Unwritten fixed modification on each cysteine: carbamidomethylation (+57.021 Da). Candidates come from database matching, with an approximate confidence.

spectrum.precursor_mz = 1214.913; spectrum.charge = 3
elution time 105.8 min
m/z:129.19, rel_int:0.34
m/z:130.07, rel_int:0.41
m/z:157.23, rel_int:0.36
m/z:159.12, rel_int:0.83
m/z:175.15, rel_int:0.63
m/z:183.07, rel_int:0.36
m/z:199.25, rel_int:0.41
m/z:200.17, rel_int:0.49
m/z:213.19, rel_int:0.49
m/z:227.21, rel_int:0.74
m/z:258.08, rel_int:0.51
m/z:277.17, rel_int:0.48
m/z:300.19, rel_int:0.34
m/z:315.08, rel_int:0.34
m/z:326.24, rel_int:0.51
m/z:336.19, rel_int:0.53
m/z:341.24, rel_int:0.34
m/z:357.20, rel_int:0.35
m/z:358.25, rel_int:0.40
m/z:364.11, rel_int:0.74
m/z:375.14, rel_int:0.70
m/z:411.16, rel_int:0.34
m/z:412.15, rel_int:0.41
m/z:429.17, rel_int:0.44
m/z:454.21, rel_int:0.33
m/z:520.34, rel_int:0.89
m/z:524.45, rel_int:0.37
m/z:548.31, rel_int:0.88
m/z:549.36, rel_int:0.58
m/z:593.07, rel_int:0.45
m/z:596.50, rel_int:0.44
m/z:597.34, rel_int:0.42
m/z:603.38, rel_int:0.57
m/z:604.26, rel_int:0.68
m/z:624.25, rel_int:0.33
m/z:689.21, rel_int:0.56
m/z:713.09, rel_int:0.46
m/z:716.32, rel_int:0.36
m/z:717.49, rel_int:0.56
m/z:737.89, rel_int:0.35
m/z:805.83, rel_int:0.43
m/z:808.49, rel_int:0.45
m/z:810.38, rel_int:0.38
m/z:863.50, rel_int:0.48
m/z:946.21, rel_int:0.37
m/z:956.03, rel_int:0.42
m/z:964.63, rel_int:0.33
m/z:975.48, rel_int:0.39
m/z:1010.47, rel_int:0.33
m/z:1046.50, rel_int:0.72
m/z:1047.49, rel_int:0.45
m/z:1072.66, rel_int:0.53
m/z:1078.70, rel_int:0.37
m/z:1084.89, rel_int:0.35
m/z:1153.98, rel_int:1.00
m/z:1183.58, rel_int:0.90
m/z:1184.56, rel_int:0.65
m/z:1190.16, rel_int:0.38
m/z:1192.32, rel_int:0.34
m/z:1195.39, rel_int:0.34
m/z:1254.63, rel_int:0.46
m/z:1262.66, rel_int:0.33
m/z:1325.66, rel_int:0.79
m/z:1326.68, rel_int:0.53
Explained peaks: 175.15: y1 +R; 375.14: y3 +AE; 604.26: y6 +GGD; 717.49: y7 +L; 975.48: y9 +EE; 1046.50: y10 +A; 1183.58: y11 +H; 1254.63: y12 +A; 1325.66: y13 +A; 956.03: y18^2; 1084.89: y20^2 +WA; 411.16: b4; 548.31: b5 +H; 808.49: b7 +PY; 524.45: b10^2 +PAA; 1195.39: b22^2; 157.23: a2 or y1-18; 159.12: W immonium; 1184.56: y11 13C; 1326.68: y13 13C
Match: LAPEHPYPAAVDDVWAATQWVAAHAEELGGDAER, probability 99%
Elemental formula: C163H236N44O52
Share of listed intensity explained: 36%
Cleavages seen: 15 of 33
Neutral mass: 3641.717 Da

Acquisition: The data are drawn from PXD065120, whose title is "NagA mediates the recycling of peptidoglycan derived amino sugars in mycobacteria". The sample originates from Mycolicibacterium smegmatis. Conditions of this sample: material: whole cells; medium: Middlebrook 7H9; time: mid-exponential phase (OD600 0.8); genotype: wild type. For digestion, trypsin was used. Spectrometer: Orbitrap Fusion. Fragment tolerance: 0.5 m/z.